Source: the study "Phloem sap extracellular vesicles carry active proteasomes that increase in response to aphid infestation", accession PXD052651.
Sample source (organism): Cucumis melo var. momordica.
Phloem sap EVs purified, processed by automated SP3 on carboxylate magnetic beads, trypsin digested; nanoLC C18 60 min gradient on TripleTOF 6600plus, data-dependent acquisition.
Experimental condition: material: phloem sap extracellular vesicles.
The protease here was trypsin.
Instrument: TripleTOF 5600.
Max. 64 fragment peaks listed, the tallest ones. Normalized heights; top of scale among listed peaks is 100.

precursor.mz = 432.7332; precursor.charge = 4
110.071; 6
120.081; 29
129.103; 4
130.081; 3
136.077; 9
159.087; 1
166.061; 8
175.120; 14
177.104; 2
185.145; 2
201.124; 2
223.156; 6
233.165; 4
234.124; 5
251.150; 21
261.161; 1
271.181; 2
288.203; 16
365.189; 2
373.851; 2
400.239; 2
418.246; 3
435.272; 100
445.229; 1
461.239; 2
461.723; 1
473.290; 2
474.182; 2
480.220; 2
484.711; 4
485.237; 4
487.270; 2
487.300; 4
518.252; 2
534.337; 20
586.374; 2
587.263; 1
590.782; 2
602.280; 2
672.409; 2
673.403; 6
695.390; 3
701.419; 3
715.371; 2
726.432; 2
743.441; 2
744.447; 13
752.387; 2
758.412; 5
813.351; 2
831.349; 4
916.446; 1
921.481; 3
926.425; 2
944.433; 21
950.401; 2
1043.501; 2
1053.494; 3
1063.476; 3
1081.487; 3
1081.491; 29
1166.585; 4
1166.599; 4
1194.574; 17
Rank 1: IHNDKKDDDLVFIR, firm
Chemical formula: C76H122N22O24
Monoisotopic mass: 1726.9002 Da
Error: +2.0 ppm
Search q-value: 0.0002
Protein: Cystatin Hv-CPI6 (E5676_scaffold836G00250, A0A5A7SX36)
Precursor neutral mass: 1726.904 Da
Marked peaks:
  435.272 y3
  1081.491 b9
  120.081 imm. F
  251.150 b2
  534.337 y4
  1194.574 b10
  288.203 y2
  175.120 y1
  744.447 y6-H2O
  110.071 imm. H
  223.156 a2
  1166.585 a10
  233.165 internal-FI-CO
  1053.494 a9
  418.246 y3-NH3
  1063.476 b9-H2O
  365.189 b3
  480.220 b4
  474.182 internal-KDDD
  261.161 internal-FI